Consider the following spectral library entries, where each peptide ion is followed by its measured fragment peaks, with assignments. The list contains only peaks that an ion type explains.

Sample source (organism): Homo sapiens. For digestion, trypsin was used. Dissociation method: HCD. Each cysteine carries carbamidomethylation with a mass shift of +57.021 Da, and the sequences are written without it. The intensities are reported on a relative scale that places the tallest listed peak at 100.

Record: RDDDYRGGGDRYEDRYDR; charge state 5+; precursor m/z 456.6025
502.189 ... 100 <b4>
362.672 ... 19 <y5^2+>
136.076 ... 14 <Imm-Y>
387.162 ... 13 <b3>
486.884 ... 12 <y12^3+>
305.158 ... 11 <y4^2+>
175.119 ... 11 <y1>
391.520 ... 10 <y8^3+>
508.724 ... 8 <y7^2+>
485.162 ... 7 <b4-NH3>
519.227 ... 7 <b13^3+>
554.227 ... 6 <b10^2+>
112.087 ... 6 <Imm-R-NH3>
272.135 ... 3 <b2>
Est. probability: 0.99

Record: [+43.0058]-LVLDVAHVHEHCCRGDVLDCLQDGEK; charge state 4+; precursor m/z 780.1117
129.102 ... 100 <a1>
157.097 ... 80 <b1>
954.760 ... 54 <y24^3+>
256.165 ... 45 <b2>
333.176 ... 41 <y3>
917.065 ... 40 <y23^3+>
185.164 ... 37 <int(VL-CO)>
1114.464 ... 35 <y18^2+>
878.725 ... 26 <y22^3+>
147.112 ... 23 <y1>
845.702 ... 22 <y21^3+>
849.375 ... 21 <y7>
213.160 ... 20 <int(VL)>
448.202 ... 19 <y4>
1163.998 ... 18 <y19^2+>
981.414 ... 17 <y16^2+>
328.186 ... 17 <int(VLD)>
1045.931 ... 16 <y17^2+>
423.197 ... 16 <int(DVAH)>
987.781 ... 14 <y25^3+>
308.171 ... 13 <int(VAH)>
209.103 ... 11 <int(AH)>
576.262 ... 11 <y5>
229.117 ... 10 <int(LD)>
130.086 ... 10 <y1-NH3>
964.402 ... 10 <y8>
1176.556 ... 10 <y10>
1232.529 ... 9 <y20^2+>
237.134 ... 9 <int(HV)>
912.892 ... 8 <y15^2+>
689.348 ... 8 <y6>
258.145 ... 7 <y2-H2O>
776.338 ... 6 <y19^3+>
201.123 ... 6 <int(LD-CO)>
Est. probability: 0.99